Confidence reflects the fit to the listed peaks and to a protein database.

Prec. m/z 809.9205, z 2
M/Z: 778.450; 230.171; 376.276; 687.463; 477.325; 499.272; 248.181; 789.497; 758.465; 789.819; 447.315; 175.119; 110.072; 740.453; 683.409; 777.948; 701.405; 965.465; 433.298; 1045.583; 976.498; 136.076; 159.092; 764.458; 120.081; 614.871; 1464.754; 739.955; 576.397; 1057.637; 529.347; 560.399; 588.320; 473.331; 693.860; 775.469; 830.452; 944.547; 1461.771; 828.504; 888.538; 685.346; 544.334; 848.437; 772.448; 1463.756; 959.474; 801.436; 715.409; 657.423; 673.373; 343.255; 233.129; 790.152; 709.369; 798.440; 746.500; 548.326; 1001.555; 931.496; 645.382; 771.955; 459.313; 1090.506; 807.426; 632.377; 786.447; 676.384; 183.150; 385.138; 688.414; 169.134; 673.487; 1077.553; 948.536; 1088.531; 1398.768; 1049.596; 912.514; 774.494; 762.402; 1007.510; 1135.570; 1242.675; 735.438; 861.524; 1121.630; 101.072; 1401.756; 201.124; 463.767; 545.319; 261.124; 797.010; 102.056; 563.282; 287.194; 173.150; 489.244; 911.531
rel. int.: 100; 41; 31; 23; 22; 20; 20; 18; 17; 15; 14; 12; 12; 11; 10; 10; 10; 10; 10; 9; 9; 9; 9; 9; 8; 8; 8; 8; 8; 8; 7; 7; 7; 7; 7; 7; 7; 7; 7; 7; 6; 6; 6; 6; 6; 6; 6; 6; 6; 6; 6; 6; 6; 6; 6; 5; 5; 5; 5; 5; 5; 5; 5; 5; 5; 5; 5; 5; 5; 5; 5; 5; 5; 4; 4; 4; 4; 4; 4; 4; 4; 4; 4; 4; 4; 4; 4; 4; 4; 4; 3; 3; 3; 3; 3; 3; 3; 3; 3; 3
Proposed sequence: [TMT6plex]-ISDEDWDIIQR
Est. probability: 0.90
Alternatives: nothing close
Precursor error: +3.9 ppm
Share of listed intensity explained: 11%
Protein match: Peroxisomal multifunctional enzyme type 2 (Hsd17b4, P97852)
Residues: 111-121
Order not shown by the fragments: S2-D3, E4-D5, W6-D7, I8-Q10
Matched peaks: 101.072 imm Q | 102.056 imm E | 159.092 imm W | 175.119 y1 | 230.171 cleaved tag | 343.255 b1 | 529.347 y4 | 545.319 b3 | 830.452 y6 | 1090.506 b7

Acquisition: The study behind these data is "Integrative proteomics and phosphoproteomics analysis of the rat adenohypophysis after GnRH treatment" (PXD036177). Sampled organism(s): Rattus norvegicus. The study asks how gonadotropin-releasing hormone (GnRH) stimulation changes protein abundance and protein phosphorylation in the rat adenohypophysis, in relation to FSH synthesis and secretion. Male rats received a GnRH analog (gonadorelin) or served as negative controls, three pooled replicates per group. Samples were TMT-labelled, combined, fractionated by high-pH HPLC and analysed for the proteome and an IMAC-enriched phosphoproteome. Proteolysis was carried out with trypsin. MS2 spectra: HCD, acquired on Q Exactive HF.